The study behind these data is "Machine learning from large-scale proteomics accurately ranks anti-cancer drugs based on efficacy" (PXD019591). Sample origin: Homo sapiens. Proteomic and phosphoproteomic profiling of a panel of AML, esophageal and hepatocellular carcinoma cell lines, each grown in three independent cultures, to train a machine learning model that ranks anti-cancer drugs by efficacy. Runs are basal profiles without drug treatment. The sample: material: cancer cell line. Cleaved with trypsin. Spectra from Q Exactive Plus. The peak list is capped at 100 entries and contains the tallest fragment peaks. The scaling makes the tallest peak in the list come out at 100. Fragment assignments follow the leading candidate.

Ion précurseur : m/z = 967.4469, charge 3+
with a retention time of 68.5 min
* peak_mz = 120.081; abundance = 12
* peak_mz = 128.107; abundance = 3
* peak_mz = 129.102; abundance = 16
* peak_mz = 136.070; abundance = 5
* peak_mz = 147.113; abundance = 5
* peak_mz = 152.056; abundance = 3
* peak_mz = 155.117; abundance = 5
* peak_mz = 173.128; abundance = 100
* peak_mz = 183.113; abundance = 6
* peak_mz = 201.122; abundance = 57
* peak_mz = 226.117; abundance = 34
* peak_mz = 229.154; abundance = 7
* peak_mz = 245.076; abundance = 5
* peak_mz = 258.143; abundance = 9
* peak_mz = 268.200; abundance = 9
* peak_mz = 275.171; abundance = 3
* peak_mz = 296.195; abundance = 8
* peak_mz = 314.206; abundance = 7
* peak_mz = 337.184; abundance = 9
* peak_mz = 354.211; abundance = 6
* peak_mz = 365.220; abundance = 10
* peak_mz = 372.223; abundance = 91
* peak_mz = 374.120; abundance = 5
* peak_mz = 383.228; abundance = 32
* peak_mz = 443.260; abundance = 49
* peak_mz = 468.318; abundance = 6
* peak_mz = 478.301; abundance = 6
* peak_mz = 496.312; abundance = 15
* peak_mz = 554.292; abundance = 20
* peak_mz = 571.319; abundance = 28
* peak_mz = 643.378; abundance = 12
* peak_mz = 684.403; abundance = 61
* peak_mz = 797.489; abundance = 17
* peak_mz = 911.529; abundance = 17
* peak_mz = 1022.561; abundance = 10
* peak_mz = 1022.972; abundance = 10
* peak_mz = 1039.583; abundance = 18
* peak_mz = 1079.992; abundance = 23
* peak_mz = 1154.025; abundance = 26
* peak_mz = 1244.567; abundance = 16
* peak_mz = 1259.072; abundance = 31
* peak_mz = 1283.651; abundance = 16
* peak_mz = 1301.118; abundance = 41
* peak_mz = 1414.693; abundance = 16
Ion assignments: 147.113 y1 +K, 275.171 y2 +Q, 372.223 y3 +P, 443.260 y4 +A, 571.319 y5 +Q, 684.403 y6 +I, 797.489 y7 +I, 911.529 y8 +N, 1039.583 y9 +Q, 1283.651 y11 +ED, 1414.693 y12 +M, 1022.972 y17++, 1154.025 y19++ +FD, 201.122 b2 +TV, 314.206 b3 +L, 129.102 y1-H2O, 258.143 y2-NH3, 354.211 y3-H2O, 554.292 y5-NH3, 1022.561 y9-NH3, 183.113 b2-H2O, 296.195 b3-H2O, 383.228 b4-H3PO4, 496.312 b5-H3PO4, 643.378 b6-H3PO4, 173.128 a2, 226.117 internal PQ, 245.076 internal DE, 374.120 internal DEE, 120.081 imm. F
Top hit: TVLS(+79.97)LFDEEEDKMEDQNIIQAPQK [confident, 98%]
Modified residues: phosphorylation on S4; Calculated mass: 2899.3198 Da; Matched intensity: 80%; Bonds covered: 15 of 23; Measured neutral mass: 2899.319 Da